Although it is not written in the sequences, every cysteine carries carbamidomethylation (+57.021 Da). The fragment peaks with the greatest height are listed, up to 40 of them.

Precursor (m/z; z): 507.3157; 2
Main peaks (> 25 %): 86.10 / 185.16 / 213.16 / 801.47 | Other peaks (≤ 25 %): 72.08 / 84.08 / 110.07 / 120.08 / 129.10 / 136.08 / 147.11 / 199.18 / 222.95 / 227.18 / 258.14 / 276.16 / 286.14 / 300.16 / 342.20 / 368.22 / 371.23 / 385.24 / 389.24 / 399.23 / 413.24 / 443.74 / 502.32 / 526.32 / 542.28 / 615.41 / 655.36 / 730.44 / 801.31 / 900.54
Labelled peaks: 147.11 [y1], 276.16 [y2], 389.24 [y3], 502.32 [y4], 615.41 [y5], 730.44 [y6], 801.47 [y7], 900.54 [y8], 213.16 [b2], 399.23 [b4], 129.10 [y1-18], 258.14 [y2-18], 371.23 [y3-18], 185.16 [a2], 199.18 [internal LI-28], 227.18 [internal LI], 286.14 [internal VAD], 300.16 [internal ADL], 342.20 [internal DLI], 413.24 [internal ADLI], 72.08 [Imm-V], 84.08 [Imm-K-17], 86.10 [Imm-L/I]
Suggested sequence: LVADLILEK (0.99)
Modified residues: none
Chemical formula: C47H84N10O14
Theoretical neutral mass: 1012.6168 Da
Precursor mass error: -0.0 ppm
Backbone bonds with an ion: 8 of 8
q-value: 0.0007
Neutral mass: 1012.617 Da

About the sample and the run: The origin of the sample is Verticillium dahliae JR2. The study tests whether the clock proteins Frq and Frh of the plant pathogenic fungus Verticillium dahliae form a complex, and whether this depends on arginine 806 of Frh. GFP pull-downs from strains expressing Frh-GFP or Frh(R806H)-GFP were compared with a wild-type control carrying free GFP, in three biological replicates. Mycelia grown 2 days in simulated xylem medium in light; GFP-trap pull-down; chloroform-methanol extraction; trypsin digestion with RapiGest; StageTip cleanup; LC-MS/MS on Q Exactive HF (HCD); MaxQuant/Perseus label-free analysis. Protease for the digest: trypsin. The experiment used Q Exactive HF as its mass spectrometer. Processing: isotope clusters collapsed and converted to charge 1; other peaks left as measured.